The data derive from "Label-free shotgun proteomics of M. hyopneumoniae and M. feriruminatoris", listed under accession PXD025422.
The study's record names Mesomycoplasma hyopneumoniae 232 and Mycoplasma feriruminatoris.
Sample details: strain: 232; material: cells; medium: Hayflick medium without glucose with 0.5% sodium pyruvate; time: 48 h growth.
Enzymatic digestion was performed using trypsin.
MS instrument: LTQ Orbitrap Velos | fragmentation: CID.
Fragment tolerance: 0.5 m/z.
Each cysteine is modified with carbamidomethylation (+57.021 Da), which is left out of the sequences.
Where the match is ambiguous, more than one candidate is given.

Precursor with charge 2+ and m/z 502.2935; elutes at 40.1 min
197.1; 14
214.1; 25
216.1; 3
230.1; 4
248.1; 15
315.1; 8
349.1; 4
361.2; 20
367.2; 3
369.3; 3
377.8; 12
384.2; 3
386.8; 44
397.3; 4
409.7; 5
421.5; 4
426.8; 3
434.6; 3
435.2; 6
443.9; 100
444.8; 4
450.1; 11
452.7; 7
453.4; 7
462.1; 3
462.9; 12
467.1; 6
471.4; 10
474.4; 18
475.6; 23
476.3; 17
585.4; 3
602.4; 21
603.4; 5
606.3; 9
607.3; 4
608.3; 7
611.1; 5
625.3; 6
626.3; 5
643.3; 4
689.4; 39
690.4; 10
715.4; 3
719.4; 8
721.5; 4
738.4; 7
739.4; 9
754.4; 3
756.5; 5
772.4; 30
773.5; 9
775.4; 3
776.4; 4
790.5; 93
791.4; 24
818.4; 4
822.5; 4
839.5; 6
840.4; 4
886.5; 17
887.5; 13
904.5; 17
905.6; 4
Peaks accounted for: 248.1 (y2 +TK), 361.2 (y3 +L), 474.4 (y4 +I), 602.4 (y5 +Q), 689.4 (y6 +S), 790.5 (y7 +T), 904.5 (y8 +N), 214.1 (b2 +VN), 315.1 (b3 +T), 643.3 (b6 +SQI), 756.5 (b7 +L), 230.1 (y2-H2O), 585.4 (y5-NH3), 772.4 (y7-H2O), 386.8 (y7-H2O^2+), 886.5 (y8-H2O), 443.9 (y8-H2O^2+), 197.1 (b2-NH3), 384.2 (b4-H2O), 625.3 (b6-H2O), 738.4 (b7-H2O), 739.4 (b7-NH3), 839.5 (b8-H2O), 603.4 (y5 isotope), 690.4 (y6 isotope), 773.5 (y7-H2O isotope), 791.4 (y7 isotope), 905.6 (y8 isotope)
Leading candidate: VNTSQILTK (99%)
Elemental formula: C43H78N12O15; Monoisotopic mass: 1002.5710 Da; Error: +1.5 ppm; Intensity explained: 71%; Measured neutral mass: 1002.572 Da